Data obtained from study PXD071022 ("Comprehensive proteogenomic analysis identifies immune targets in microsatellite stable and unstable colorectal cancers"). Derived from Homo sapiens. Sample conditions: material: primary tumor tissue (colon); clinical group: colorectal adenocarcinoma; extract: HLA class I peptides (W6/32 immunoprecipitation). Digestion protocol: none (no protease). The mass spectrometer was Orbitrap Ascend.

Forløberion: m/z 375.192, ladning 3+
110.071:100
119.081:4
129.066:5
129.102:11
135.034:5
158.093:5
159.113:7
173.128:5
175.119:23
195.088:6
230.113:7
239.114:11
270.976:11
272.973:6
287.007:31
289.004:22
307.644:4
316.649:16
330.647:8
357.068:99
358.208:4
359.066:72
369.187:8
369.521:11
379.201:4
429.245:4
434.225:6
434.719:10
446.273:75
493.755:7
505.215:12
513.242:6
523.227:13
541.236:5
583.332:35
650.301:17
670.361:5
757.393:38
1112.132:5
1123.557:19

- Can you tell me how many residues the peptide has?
  10 amino acid residues.

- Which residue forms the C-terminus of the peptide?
  R (arginine).

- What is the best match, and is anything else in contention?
  HTQSSHASLR, probability 0.99

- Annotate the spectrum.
  110.071 (Imm-H), 158.093 (y1-NH3), 175.119 (y1), 230.113 (int. TQ), 239.114 (b2), 330.647 (b6-H2O(2+)), 358.208 (y3-NH3), 369.187 (p-H2O(3+)), 379.201 (y7(2+)), 429.245 (y4-NH3), 434.225 (y8-H2O(2+)), 434.719 (y8-NH3(2+)), 446.273 (y4), 493.755 (y9(2+)), 513.242 (a5), 523.227 (b5-H2O), 541.236 (b5), 583.332 (y5), 670.361 (y6), 757.393 (y7), 1123.557 (p)

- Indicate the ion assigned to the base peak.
  m/z 110.071 corresponds to Imm-H, i.e. the immonium ion of histidine.

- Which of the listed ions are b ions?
  b2 and b5.

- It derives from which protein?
  Ribosome-binding protein 1 (RRBP1, Q9P2E9), residues 893 to 902.

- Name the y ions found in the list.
  y1, y4, y5, y6, y7 and y9.